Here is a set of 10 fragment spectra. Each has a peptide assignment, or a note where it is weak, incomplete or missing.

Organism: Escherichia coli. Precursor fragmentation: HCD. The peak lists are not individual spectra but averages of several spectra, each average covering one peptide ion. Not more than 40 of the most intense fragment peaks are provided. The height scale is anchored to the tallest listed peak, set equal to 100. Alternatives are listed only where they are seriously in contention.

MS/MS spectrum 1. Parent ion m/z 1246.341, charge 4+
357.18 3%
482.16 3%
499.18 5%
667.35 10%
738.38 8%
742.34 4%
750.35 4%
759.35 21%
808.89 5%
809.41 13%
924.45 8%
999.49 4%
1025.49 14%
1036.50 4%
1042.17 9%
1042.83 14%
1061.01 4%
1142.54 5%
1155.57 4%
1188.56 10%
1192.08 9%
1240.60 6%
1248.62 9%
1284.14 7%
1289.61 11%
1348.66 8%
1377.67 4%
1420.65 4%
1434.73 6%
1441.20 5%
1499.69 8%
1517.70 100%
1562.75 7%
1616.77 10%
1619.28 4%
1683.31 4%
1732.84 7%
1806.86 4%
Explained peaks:
ion	m/z
y6	667.35
y7 +A	738.38
y8 +A	809.41
y9 +D	924.45
y10 +T	1025.49
y12 +TY	1289.61
y13 +M	1420.65
y14 +P	1517.70
y14++	759.35
y15 +V	1616.77
y15++	808.89
b5	499.18
b12	1188.56
b17	1806.86
b20++ +KDA	1061.01
b21++ +Y	1142.54
b22++ +V	1192.08
b23++ +L	1248.62
b24++ +A	1284.14
b25++ +E	1348.66
b27++ +GQ	1441.20
b28+++ +N(+0.98)	999.49
y14-H2O	1499.69
y14-H2O++	750.35
b5-NH3	482.16
Match: DGPDNPANGPRPLYNVEKDAYVLAEGQN(+0.98)ELQVPMTYTDAAGNTFTK - 0.85

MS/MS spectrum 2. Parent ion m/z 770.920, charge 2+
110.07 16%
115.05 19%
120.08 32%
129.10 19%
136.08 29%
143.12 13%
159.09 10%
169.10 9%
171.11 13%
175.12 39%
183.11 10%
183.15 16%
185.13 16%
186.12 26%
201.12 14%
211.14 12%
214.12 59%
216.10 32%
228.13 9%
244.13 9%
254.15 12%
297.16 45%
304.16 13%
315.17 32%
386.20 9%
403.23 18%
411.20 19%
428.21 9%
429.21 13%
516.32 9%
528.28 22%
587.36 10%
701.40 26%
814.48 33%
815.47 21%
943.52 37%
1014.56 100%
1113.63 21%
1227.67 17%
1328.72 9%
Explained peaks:
ion	m/z
y1 +R	175.12
y2 +E	304.16
y3 +V	403.23
y4 +L	516.32
y5 +A	587.36
y6 +N	701.40
y7 +L	814.48
y8 +E	943.52
y9 +A	1014.56
y10 +V	1113.63
y11 +N	1227.67
y12 +T	1328.72
b4	428.21
y3-NH3	386.20
a2	185.13
int(VA-CO)	143.12
int(VA)	171.11
int(VT-H2O)	183.11
int(NV-CO)	186.12
int(VT)	201.12
int(NV)	214.12
int(TN)	216.10
int(LN)	228.13
int(VTN-H2O)	297.16
int(VTN)	315.17
y7 isotope	815.47
Match: (+42.01)-AVTNVAELNALVER - 0.99

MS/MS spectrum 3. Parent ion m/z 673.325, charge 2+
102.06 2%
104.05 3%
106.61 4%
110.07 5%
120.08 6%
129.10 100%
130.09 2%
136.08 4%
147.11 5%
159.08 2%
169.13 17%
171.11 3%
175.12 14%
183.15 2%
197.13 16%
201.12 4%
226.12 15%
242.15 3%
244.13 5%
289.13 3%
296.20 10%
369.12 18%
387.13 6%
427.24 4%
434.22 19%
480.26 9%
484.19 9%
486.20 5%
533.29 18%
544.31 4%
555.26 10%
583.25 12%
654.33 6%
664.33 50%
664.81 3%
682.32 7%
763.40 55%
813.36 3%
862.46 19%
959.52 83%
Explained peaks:
ion	m/z
y1 +R	175.12
y4 +GAM	434.22
y5 +V	533.29
y6 +M	664.33
y7 +V	763.40
y8 +V	862.46
y9 +P	959.52
y9++	480.26
y10++ +K	544.31
b3 +C(+39.99)DK	387.13
b4 +P	484.19
b5 +V	583.25
b6 +V	682.32
b7 +M	813.36
y2-NH3	289.13
b3-H2O	369.12
a5	555.26
a6	654.33
prec-NH3++	664.81
int(PV-CO)	169.13
int(PV)	197.13
int(DK)	244.13
int(PVV)	296.20
int(PVVM)	427.24
Imm-M	104.05
Match: C(+39.99)DKPVVMVGAMR - 0.99

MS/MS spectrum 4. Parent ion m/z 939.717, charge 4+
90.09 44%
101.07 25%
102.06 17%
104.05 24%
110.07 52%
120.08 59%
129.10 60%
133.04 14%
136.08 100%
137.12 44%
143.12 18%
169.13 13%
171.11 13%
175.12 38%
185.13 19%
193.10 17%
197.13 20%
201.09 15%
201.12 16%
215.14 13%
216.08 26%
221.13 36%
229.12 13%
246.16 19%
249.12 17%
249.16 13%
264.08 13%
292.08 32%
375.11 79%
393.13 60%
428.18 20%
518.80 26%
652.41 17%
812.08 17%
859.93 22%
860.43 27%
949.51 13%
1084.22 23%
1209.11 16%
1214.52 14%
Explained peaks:
ion	m/z
y1 +R	175.12
y6	652.41
y9++ +NNR	518.80
y21+++	812.08
y28+++	1084.22
b2 +C(+57.02)M	292.08
b3 +T	393.13
y21-NH3++	1209.11
b3-H2O	375.11
a1	133.04
a2	264.08
int(AV-CO)	143.12
int(AV)	171.11
int(TI-H2O)	197.13
int(ID-CO)	201.12
int(TI)	215.14
int(ID)	229.12
int(PSDQ)	428.18
Imm-Q	101.07
Imm-M	104.05
Imm-H	110.07
Imm-Y	136.08
Match: C(+57.02)MTIPSDQLYLPGHDYVDRVMIDNNRPPAVLR - 0.60

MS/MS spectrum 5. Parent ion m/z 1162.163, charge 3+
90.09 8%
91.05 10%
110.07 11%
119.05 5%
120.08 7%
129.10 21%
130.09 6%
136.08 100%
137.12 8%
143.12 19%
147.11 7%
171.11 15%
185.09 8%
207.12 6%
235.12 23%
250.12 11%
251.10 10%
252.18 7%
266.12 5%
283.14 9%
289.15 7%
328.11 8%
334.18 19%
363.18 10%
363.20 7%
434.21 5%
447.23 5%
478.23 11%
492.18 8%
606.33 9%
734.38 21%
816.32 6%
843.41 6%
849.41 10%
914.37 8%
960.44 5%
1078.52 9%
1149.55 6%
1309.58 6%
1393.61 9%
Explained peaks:
ion	m/z
y1 +K	147.11
y2 +C	250.12
y3 +L	363.20
y4 +D	478.23
y5 +K	606.33
y7 +GA	734.38
y8 +D	849.41
y10 +TQ	1078.52
y11 +A	1149.55
y12 +C(+57.02)	1309.58
b2 +AV	171.11
b3 +Y	334.18
b7	843.41
b12	1393.61
y1-H2O	129.10
y1-NH3	130.09
y9-NH3	960.44
a2	143.12
int(PH-CO)	207.12
int(PH)	235.12
int(HQ)	266.12
int(DPD)	328.11
int(PHQ)	363.18
int(PHQA)	434.21
Imm-H	110.07
Imm-F	120.08
Imm-Y	136.08
Match: AVYFPHQASNYDPDYDYEC(+57.02)ATQDGAKDLCK - 0.90

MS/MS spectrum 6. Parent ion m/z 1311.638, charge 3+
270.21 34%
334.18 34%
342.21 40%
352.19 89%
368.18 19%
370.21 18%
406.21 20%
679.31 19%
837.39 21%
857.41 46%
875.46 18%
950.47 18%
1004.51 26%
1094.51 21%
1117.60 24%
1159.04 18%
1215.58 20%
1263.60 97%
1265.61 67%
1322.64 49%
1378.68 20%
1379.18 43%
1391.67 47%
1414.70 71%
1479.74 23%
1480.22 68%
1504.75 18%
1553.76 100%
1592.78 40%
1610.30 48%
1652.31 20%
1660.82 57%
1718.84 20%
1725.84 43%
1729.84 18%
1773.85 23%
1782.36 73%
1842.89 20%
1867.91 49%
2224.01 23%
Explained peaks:
ion	m/z
y4	406.21
y8	837.39
y9 +L	950.47
y12 +PSE	1263.60
y13 +Q	1391.67
y14 +I	1504.75
y20++	1094.51
y21++ +E	1159.04
y22++ +L	1215.58
y24++ +IT	1322.64
y25++ +L	1379.18
y26++ +A	1414.70
y27++ +M	1480.22
y28++ +F	1553.76
y29++ +L	1610.30
y30++ +T	1660.82
y32++ +NE	1782.36
b4	370.21
y30-NH3++	1652.31
y32-NH3++	1773.85
a4	342.21
Match: AQGINETLFMALITLESQEN(+0.98)HSIQPSELSC(+57.02)ALGSSR - 0.90

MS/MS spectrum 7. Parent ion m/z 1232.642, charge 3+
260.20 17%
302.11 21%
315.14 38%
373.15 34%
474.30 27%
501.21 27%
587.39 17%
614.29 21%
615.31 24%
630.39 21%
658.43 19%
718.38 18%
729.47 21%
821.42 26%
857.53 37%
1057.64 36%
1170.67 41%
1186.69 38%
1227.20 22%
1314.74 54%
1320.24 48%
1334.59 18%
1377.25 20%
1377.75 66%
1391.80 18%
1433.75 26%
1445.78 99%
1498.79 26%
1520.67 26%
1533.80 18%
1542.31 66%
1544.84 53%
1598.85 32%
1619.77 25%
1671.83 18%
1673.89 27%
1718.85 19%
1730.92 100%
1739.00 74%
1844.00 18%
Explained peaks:
ion	m/z
y2 +LK	260.20
y6	630.39
y22++	1170.67
y23++ +I	1227.20
y25++ +GE	1320.24
y26++ +N	1377.25
b3 +DAW	373.15
b4 +Q	501.21
b5 +L	614.29
b28++	1533.80
b32++	1718.85
Match: DAWQLSNQNGEIGLLLAETLIALN(+0.98)RSEDAEAVLK - 0.90

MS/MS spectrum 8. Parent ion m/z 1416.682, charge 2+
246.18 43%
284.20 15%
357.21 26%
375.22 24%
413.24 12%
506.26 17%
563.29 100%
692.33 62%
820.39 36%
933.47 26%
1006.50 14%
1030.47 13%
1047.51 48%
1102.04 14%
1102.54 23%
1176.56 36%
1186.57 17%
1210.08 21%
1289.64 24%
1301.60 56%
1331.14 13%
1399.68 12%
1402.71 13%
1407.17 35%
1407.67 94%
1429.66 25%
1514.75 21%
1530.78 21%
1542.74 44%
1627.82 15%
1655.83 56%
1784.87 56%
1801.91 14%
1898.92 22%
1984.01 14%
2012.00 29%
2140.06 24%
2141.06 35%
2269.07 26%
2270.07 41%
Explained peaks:
ion	m/z
y2 +VK	246.18
y3 +E	375.22
y4 +M	506.26
y5 +G	563.29
y6 +E	692.33
y7 +Q	820.39
y8 +L	933.47
b3 +AVI	284.20
b4 +E	413.24
b10	1030.47
b11 +R	1186.57
b12 +D	1301.60
b13 +Q	1429.66
b14 +L	1542.74
b15 +L	1655.83
b16 +E	1784.87
b19 +N(+0.98)LQ	2141.06
b20 +E	2270.07
y3-H2O	357.21
y13-NH3	1514.75
a15	1627.82
prec-H2O++	1407.67
Match: AVIESENSAERDQLLEN(+0.98)LQEGMEVK - 0.95

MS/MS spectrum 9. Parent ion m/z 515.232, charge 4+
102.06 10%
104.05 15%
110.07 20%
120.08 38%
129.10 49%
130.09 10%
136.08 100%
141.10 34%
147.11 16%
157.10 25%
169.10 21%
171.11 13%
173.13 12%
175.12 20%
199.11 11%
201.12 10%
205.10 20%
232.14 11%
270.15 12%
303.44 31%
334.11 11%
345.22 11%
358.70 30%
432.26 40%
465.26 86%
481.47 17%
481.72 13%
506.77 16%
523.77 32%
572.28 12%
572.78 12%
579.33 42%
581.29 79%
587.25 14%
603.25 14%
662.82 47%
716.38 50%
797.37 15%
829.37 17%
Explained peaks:
ion	m/z
y1 +R	175.12
y2 +G	232.14
y3 +I	345.22
y4 +S	432.26
y5 +F	579.33
y6 +H	716.38
y6++	358.70
y9++ +DSK	523.77
y10++ +N(+0.98)	581.29
y11++ +Y	662.82
y14++ +GEM(+15.99)	829.37
b2 +AP	169.10
b3 +T	270.15
b6 +MGE	587.25
y10-H2O++	572.28
y14-CH4SO++	797.37
a2	141.10
int(IG)	171.11
int(SI-CO)	173.13
int(PT)	199.11
int(SI)	201.12
int(GEM(+15.99))	334.11
Imm-E	102.06
Imm-M	104.05
Imm-H	110.07
Imm-F	120.08
Imm-Y	136.08
y10-H2O++ isotope	572.78
Match: APTMGEM(+15.99)YN(+0.98)DSKHFSIGR - 0.80; alternatively APTM(+15.99)GEMYN(+0.98)DSKHFSIGR - 0.15
The fragments leave the site open.

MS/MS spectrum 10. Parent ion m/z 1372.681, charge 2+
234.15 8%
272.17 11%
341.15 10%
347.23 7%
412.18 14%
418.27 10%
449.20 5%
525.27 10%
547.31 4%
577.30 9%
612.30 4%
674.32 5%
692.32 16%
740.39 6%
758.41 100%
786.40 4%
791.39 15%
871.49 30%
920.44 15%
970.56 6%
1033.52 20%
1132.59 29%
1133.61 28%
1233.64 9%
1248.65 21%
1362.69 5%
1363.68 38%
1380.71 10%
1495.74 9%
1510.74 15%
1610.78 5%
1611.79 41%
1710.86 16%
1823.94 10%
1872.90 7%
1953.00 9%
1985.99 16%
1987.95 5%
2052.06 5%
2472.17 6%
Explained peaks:
ion	m/z
y2 +SK	234.15
y3 +L	347.23
y4 +A	418.27
y5 +E	547.31
b5	577.30
b6 +D	692.32
b7 +V	791.39
b8 +E	920.44
b9 +L	1033.52
b10 +V	1132.59
b11 +T	1233.64
b12 +F	1380.71
b13 +N(+0.98)	1495.74
b16 +DYV	1872.90
b17 +L	1985.99
b6-H2O	674.32
b12-H2O	1362.69
prec-H2O++	1363.68
int(YGLD)	449.20
b10 isotope	1133.61
Match: DKYGLDVELVTFN(+0.98)DYVLPN(+0.98)EALSK - 0.99